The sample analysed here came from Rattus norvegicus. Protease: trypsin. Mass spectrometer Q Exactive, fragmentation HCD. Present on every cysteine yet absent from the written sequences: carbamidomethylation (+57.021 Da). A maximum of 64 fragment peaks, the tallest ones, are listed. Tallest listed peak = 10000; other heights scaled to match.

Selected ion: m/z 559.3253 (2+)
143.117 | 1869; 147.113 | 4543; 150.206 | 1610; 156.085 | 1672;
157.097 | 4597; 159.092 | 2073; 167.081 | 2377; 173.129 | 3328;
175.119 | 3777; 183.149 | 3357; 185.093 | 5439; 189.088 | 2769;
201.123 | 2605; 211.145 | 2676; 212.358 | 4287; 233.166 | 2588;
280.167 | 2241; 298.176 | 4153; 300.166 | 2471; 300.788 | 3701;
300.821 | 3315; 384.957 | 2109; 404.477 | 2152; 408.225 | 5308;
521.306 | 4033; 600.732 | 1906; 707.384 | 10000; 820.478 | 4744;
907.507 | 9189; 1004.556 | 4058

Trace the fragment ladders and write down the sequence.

The precursor's neutral mass is 1116.636 Da, given m/z 559.3253 and charge 2+.

The y series goes from the C-terminus, and its starting value is water plus a proton (19.018):
y1 147.113: +128.095 = K
y3 408.225: +261.112 = maybe F + N; order not shown
y4 521.306: +113.081 = L/I
y5 707.384: +186.078 = W
y6 820.478: +113.094 = L/I
y7 907.507: +87.029 = S
y8 1004.556: +97.049 = P
From the final y ion to the full peptide (MH+): 113.09 = L/I

b ladder from the N-terminus, baseline proton = 1.007:
b2 211.145: +210.138 = maybe L/I + P; order not shown
b3 298.176: +87.031 = S

Reading, N- to C-terminus: LPSLWL[gap 261.112]K (unresolved stretches are given as masses). L = Leu or Ile.

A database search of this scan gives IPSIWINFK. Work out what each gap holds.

261.112 = NF (calculated 261.111)
Total: 1116.633 Da calculated, 1116.636 Da from the precursor.

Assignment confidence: 0.99
Assigned peaks:
707.384: y5
907.507: y7
185.093: int(PS)
408.225: y3
820.478: y6
157.097: int(PS-CO)
147.113: y1
298.176: b3
1004.556: y8
521.306: y4
183.149: a2
173.129: int(SI-CO)
211.145: b2
201.123: int(SI)
167.081: int(PS-H2O)
280.167: b3-H2O
159.092: imm. W